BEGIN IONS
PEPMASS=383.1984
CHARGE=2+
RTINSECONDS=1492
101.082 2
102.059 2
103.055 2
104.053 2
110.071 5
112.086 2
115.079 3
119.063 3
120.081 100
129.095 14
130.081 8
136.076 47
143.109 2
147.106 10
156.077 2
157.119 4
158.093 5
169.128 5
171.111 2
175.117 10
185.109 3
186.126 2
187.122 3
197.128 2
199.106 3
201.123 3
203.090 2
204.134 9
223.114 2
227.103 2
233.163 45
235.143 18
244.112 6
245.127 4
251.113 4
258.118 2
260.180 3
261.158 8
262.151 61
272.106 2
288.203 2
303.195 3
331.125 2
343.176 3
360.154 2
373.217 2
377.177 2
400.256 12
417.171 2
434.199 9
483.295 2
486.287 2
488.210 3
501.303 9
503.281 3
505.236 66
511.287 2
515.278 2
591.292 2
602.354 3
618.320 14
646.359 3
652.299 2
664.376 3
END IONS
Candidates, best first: {"FLAGDSR": "secure, 99%"}
PTMs: none
Elemental formula: C33H52N10O11
Theoretical neutral mass: 764.3817 Da
Explained intensity: 59%
Protein match: Lactoperoxidase (LPO, P22079)
Position in protein: 366-372
Taxon: Homo sapiens
Cleavage: one end was not made by the enzyme
Residues whose order the peaks leave open: none
Interpreted peaks: imm(R-NH3) at 112.086, imm(F) at 120.081, y(1)-NH3 at 158.093, y(1) at 175.117, a(2) at 233.163, y(2)-NH3 at 245.127, b(2) at 261.158, y(2) at 262.151, internal AGDS at 331.125, y(3)-NH3 at 360.154, y(3) at 377.177, y(4)-NH3 at 417.171, y(4) at 434.199, y(5)-NH3 at 488.210, y(5) at 505.236, y(6) at 618.320

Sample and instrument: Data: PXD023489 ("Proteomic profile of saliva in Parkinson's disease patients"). Sample source (organism): Homo sapiens. Sample details: material: saliva. Enzymatic digestion was performed using trypsin. MS/MS acquired on Q Exactive.